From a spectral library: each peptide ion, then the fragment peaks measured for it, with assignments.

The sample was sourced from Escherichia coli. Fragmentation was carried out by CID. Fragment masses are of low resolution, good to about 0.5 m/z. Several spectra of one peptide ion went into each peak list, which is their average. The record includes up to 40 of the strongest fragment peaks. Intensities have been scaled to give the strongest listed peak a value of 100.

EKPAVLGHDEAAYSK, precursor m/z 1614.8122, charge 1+
'1597.80','58'
'1596.70','100' = prec-H2O
'1579.80','45'
'1578.80','50'
'1487.80','5'
'1486.80','10'
'1485.80','7'
'1469.70','14' = b14 13C
'1468.60','21' = b14
'1451.70','8' = b14-H2O 13C
'1450.70','9' = b14-H2O
'1432.40','3'
'1382.70','9' = b13 13C
'1381.60','10' = b13
'1364.70','12' = b13-H2O 13C
'1363.60','14' = b13-H2O
'1358.40','11' = y13 13C
'1357.60','21' = y13
'1340.60','3'
'1339.70','3'
'1219.80','3'
'1218.60','5'
'1200.50','9' = b12-H2O
'1189.40','4'
'1147.60','3'
'1129.50','7' = b11-H2O
'1124.40','4'
'1090.70','4'
'1059.50','3'
'1058.40','7'
'977.50','5'
'961.30','4'
'947.40','5' = b9
'930.50','4' = b9-H2O 13C
'929.40','12' = b9-H2O
'920.40','4'
'857.60','3'
'832.40','3' = b8
'814.40','5' = b8-H2O
'661.50','3'
ID confidence: 99%

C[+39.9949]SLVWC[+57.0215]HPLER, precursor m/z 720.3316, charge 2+
'1266.30','7'
'1265.30','11'
'1061.20','6'
'999.40','12'
'998.40','47' = y7 13C
'997.30','88' = y7
'927.20','13'
'926.10','26'
'898.30','7' = a7
'835.20','9'
'813.30','9'
'812.30','32' = y6 13C
'811.30','82' = y6
'794.30','8' = y6-NH3
'789.20','8' = b6
'712.90','5'
'712.30','15'
'711.60','57' = prec-H2O++
'704.30','6'
'703.30','14'
'702.30','13'
'652.30','25' = y5 13C
'651.30','82' = y5
'630.20','14' = b5 13C
'629.20','40' = b5
'620.50','12'
'606.70','6'
'605.30','7' = y9++
'549.00','23' = y8++
'515.30','26' = y4 13C
'514.30','100' = y4
'500.30','9'
'499.40','57' = y7++
'492.20','9'
'490.80','18'
'444.10','6' = b4 13C
'443.10','29' = b4
'415.00','11'
'344.00','16' = b3
'326.00','12' = b3-H2O
ID confidence: 99%

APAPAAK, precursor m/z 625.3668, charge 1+
'615.00','2'
'614.10','4'
'612.90','6'
'611.60','6'
'608.40','17'
'607.30','61' = prec-H2O
'605.30','4'
'590.40','2'
'555.40','2'
'554.40','5'
'498.30','3'
'497.30','15'
'480.30','8' = b6 13C
'479.30','36' = b6
'461.30','2' = b6-H2O
'458.30','4' = y5 13C
'457.30','19' = y5
'452.30','2'
'451.30','8' = a6
'440.30','2'
'439.30','9'
'409.20','3' = b5 13C
'408.20','12' = b5
'390.30','2'
'387.30','16' = y4 13C
'386.30','100' = y4
'380.30','3'
'369.30','3'
'368.20','16'
'337.20','6'
'329.20','2'
'312.30','2'
'311.10','11'
'289.20','2'
'283.20','3'
'258.20','8'
'240.10','14' = b3
'222.10','2'
'218.10','5'
'200.10','3'
ID confidence: 99%

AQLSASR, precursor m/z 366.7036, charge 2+
'644.30','2'
'534.30','15' = y5 13C
'533.20','100' = y5
'515.30','1'
'498.50','1'
'448.40','1'
'421.30','6' = y4 13C
'420.20','38' = y4
'404.20','2'
'400.90','1'
'400.00','3'
'359.00','2'
'358.30','19'
'357.50','19' = prec-H2O++
'352.30','1'
'351.40','2'
'349.70','2'
'349.10','8'
'346.30','1'
'345.50','2'
'344.70','3'
'341.10','1'
'340.20','2'
'335.20','1'
'333.20','6' = y3
'331.30','3' = y6++
'326.50','1'
'322.40','2'
'314.20','1'
'313.30','14' = b3
'263.10','1'
'262.20','4' = y2
'201.10','3'
'200.10','23' = b2
'184.30','1'
'183.10','10' = b2-NH3
'173.30','2'
'166.30','2'
ID confidence: 95%